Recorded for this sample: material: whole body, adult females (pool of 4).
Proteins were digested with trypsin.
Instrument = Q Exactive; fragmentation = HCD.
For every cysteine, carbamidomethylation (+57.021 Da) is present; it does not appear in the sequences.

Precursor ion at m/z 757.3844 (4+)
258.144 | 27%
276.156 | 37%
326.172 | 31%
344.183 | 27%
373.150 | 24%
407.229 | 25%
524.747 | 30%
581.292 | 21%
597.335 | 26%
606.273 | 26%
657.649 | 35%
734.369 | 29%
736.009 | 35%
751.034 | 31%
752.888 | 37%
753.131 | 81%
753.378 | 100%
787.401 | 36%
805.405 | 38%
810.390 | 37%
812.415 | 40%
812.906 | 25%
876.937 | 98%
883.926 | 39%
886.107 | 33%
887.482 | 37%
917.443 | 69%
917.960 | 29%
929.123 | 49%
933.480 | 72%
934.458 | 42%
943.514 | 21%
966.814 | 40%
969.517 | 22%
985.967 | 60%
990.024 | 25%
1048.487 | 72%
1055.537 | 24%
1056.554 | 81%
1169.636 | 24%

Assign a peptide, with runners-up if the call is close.
KLETELQTLHSDLDELLNEAKNSEEK (99%)

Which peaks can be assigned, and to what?
y2 (276.156); y5 (606.273); y6 (734.369); y7 (805.405); y8 (934.458); y9 (1048.487); y9^2 (524.747); y10^2 (581.292); y16^2 (917.443); y17^2 (985.967); y17^3 (657.649); y23^3 (886.107); y24^3 (929.123); y25^3 (966.814); b8 (943.514); b10^2 (597.335); b14^2 (812.415); b15^2 (876.937); b16^2 (933.480); b17^2 (990.024); y2-H2O (258.144); y7-H2O (787.401); prec-H2O^4 (752.888); prec-NH3^4 (753.131); int LET-H2O (326.172); int LET (344.183); prec-NH3^4 M+1 (753.378)